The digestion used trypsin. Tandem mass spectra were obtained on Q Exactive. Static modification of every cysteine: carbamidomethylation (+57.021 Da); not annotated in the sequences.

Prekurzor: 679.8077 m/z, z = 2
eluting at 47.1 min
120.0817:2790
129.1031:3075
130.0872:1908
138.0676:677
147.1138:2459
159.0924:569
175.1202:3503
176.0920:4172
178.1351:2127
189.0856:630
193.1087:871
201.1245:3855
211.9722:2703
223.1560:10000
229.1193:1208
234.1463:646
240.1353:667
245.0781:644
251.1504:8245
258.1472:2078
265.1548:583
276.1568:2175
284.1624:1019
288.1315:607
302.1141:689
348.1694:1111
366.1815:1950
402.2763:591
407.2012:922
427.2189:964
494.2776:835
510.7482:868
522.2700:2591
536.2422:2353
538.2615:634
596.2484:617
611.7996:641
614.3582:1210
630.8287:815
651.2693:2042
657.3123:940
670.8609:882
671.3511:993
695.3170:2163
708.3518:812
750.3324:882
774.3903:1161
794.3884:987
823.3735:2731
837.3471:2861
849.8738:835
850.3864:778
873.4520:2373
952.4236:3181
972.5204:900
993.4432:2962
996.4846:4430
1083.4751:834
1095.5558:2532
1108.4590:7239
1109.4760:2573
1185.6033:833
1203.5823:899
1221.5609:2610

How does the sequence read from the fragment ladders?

Given a precursor m/z of 679.8077 and a charge of 2+, the neutral mass equals 1357.601 Da.

y ladder as read from the C-terminus, with water plus a proton (19.018) as the base:
y1 147.1138: +128.0960 = K
y2 276.1568: +129.0430 = E
y3 407.2012: +131.0444 = M
y4 536.2422: +129.0410 = E
y5 651.2693: +115.0271 = D
y6 837.3471: +186.0778 = W
y 993.4432: +156.0961 = possibly R, or G + V (order not shown)
y 1108.4590: +115.0158 = D
y 1221.5609: +113.1019 = L/I
The gap from the last y ion to the whole peptide (MH+) is 137.05, which corresponds to H

Starting from a proton (1.007), the b series reads from the N-terminus:
b2 251.1504: +250.1431 = possibly H + L/I (order not shown)
b3 366.1815: +115.0311 = D
b 522.2700: +156.0885 = possibly R, or G + V (order not shown)
b 708.3518: +186.0818 = W
b 823.3735: +115.0217 = D
b 952.4236: +129.0501 = E
b 1083.4751: +131.0515 = M
MH+ less water exceeds the last b ion by 257.12, corresponding to possibly A + W, or E + K (order not shown)

Putting the steps together: HLD(156.0885 Da)WDEMEK. This is not a full sequence. Any L could be I.

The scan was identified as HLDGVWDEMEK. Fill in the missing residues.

Gap 156.0885 -> GV (156.090)
The whole peptide comes to 1357.597 Da, against 1357.601 measured.

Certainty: almost certain, 99%
Marked peaks: 129.1031: y_1-H2O, 130.0872: y_1-NH3, 147.1138: y_1, 159.0924: W immonium, 223.1560: a_2, 245.0781: int(DE), 251.1504: b_2, 258.1472: y_2-H2O, 276.1568: y_2, 302.1141: int(WD), 348.1694: b_3-H2O, 366.1815: b_3, 407.2012: y_3, 494.2776: a_5, 522.2700: b_5, 536.2422: y_4, 651.2693: y_5, 708.3518: b_6, 823.3735: b_7, 837.3471: y_6, 952.4236: b_8, 993.4432: y_8, 1083.4751: b_9, 1108.4590: y_9, 1221.5609: y_10
Further peaks fit a co-eluting peptide: DIGTVVCPDAAIK (2+, m/z 679.85): 229.1193: b_2, 402.2763: y_4, 614.3582: y_6, 774.3903: y_7, 873.4520: y_8, 972.5204: y_9